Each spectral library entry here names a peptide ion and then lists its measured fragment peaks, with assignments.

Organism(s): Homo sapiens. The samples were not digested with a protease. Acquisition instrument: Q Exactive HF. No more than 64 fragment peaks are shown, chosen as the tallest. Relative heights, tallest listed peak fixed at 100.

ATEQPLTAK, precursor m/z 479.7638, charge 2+
70.07 11 immonium P
74.06 3 immonium T
83.06 4
83.67 18
84.05 8 immonium E-H2O
84.08 4 immonium K-NH3
93.16 3
94.13 2
101.07 7 immonium Q
102.06 16 immonium E
110.07 3
127.09 8
129.07 7
129.10 8 y1-H2O
130.72 8
130.73 10
130.74 15
130.75 3
137.36 2
145.10 37 a2
147.08 3
147.11 4 y1
150.22 2
155.08 19 b2-H2O
157.89 2
159.11 5
159.30 2
173.09 25 b2
183.04 2
199.14 16
203.10 10 int. TE-CO
208.89 8
211.14 3 int. PL
213.09 4 int. TE-H2O
216.59 2
218.15 8 y2
219.04 2
231.10 4 int. TE
240.10 13 int. EQ-H2O
258.11 4 int. EQ
265.17 3 y5++
274.14 2 a3
284.12 9 b3-H2O
312.19 9 int. PLT
319.20 20 y3
383.23 4 int. PLTA
399.24 2
405.21 4
422.24 3
432.28 3 y4
436.72 4
473.11 3
510.67 3
518.70 3
522.96 5
529.33 100 y5
639.38 11 y6-H2O
640.37 22 y6-NH3
657.39 6 y6
684.39 4
768.43 3 y7-H2O
786.44 25 y7
791.02 4
951.64 4
Est. probability: 99%

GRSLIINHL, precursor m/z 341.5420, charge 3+
83.66 2
83.67 8
86.10 100 immonium L/I
97.07 2
105.15 2
109.07 5
111.08 2
123.08 6
130.72 2
130.73 9
130.74 3
130.75 5
132.10 11 y1
139.08 3
156.08 2
169.09 2
181.09 1
193.63 5
195.10 2
197.08 2
209.08 2
209.63 2
214.13 3 b2
219.14 11
231.10 1
235.08 3
235.13 2
252.11 6 int. NH
253.14 2
263.97 2
269.16 11 y2
273.17 2 a3
279.12 2
283.15 2 b3-H2O
295.12 2
295.16 2
301.16 8 b3
305.14 1
309.68 2
310.17 5
313.17 2
323.15 2
333.18 2
348.17 2
359.03 8
365.19 6 y3-H2O
366.18 3 y3-NH3
375.22 6
383.20 3 y3
386.25 16 a4
414.25 27 b4
479.26 3 y4-NH3
496.29 8 y4
499.33 5 a5
522.93 3
527.33 3 b5
545.24 2
549.32 9
577.32 14
646.34 22
664.35 36
777.44 7
846.30 2
911.53 2
Est. probability: 99%